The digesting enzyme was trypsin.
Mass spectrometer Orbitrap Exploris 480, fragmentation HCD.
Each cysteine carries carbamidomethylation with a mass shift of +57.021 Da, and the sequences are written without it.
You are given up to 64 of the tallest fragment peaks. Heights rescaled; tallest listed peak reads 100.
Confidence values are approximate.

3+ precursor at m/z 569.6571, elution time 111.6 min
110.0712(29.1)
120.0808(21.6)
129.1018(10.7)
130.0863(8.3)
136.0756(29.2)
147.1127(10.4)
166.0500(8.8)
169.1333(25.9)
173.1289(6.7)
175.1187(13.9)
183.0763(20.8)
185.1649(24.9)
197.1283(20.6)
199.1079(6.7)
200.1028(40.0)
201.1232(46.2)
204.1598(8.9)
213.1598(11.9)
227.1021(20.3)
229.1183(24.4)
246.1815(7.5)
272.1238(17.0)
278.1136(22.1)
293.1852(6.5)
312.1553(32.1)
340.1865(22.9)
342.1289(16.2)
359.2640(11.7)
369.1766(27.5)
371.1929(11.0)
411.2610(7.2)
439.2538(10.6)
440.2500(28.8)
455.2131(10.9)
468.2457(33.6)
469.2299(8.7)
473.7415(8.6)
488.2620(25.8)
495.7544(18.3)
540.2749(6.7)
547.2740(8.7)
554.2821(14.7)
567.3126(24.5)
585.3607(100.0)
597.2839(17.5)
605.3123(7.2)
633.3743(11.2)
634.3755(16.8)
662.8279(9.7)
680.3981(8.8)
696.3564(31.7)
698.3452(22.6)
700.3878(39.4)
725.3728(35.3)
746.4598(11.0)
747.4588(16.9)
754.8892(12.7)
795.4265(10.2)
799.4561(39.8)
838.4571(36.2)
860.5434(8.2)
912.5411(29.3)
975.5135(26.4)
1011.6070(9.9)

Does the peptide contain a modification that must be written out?
Negative.

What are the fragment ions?
129.1018 is y1-H2O, 130.0863 is y1-NH3, 147.1127 is y1, 201.1232 is a2, 229.1183 is b2, 246.1815 is y2, 272.1238 is VDG internal, 293.1852 is y5²⁺, 312.1553 is PVD internal, 340.1865 is PEL internal, 342.1289 is DPE internal, 359.2640 is y3, 369.1766 is PVDG internal, 371.1929 is VDGV internal, 439.2538 is PELV internal, 455.2131 is DPEL internal, 468.2457 is PVDGV internal, 567.3126 is PVDGVV internal, 585.3607 is y5, 597.2839 is b6, 696.3564 is b7, 700.3878 is y6, 795.4265 is b8, 799.4561 is y7, 912.5411 is y8, 1011.6070 is y9

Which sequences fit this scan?
VEPVDGVVLVDPELVK
Assignment confidence: very high

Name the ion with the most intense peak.
Assignment for m/z 585.3607: y5, i.e. the last 5 residues (PELVK), charge 1+.